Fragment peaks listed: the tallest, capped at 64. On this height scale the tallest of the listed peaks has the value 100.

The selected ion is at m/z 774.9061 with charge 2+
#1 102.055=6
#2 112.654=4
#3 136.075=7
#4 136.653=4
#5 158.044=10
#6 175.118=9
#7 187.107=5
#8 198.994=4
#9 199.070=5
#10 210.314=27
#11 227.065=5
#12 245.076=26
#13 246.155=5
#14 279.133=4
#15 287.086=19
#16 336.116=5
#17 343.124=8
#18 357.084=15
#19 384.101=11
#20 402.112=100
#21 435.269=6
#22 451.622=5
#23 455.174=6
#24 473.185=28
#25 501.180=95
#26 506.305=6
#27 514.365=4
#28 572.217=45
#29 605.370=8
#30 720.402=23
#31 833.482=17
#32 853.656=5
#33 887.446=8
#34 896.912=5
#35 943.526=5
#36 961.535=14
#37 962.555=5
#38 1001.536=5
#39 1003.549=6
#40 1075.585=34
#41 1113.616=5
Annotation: {"a1": 102.055, "y1": 175.118, "b2-H2O": 199.070, "b4-H2O": 343.124, "y3": 435.269, "y4": 506.305, "y5": 605.370, "y6": 720.402, "y7": 833.482, "y8-H2O": 943.526, "y8": 961.535, "y9": 1075.585}
Leading candidate: ESSGLNQIDVAFLR
ID confidence: secure, 99%
Next best: nothing close
Monoisotopic mass: 1547.7944 Da
Error: +2.1 ppm
Intensity explained: 23%
Bond coverage: 8 of 13
Observed mass: 1547.798 Da

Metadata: The specimen is from Actinia fragacea. Protease used: trypsin. Acquired on Q Exactive HF.